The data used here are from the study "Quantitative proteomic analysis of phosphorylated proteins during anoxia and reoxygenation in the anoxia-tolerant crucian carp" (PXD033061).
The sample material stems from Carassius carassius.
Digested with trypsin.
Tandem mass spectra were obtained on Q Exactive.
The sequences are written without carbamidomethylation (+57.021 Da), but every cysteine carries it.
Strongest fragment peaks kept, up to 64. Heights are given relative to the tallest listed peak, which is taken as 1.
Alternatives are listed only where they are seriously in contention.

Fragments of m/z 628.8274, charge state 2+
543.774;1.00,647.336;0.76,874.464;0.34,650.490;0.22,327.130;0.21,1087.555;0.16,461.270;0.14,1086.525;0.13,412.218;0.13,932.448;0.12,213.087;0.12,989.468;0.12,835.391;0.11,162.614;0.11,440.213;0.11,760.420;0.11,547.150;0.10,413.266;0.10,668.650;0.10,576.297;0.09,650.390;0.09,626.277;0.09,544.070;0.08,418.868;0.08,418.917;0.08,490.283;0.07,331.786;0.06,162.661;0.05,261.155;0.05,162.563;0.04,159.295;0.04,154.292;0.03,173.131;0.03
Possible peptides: {"GIPDNIADSLNK": "50%", "GLPDNIADSLNK": "50%"}
Leucine and isoleucine cannot be told apart here.
Measured neutral mass: 1255.640 Da
Annotation, assuming the first:
261.155	y2 +NK
461.270	y4 +SL
576.297	y5 +D
647.336	y6 +A
760.420	y7 +I
874.464	y8 +N
543.774	y10^2 +PD
213.087	internal PD
327.130	internal PDN
440.213	internal IPDN
626.277	internal PDNIAD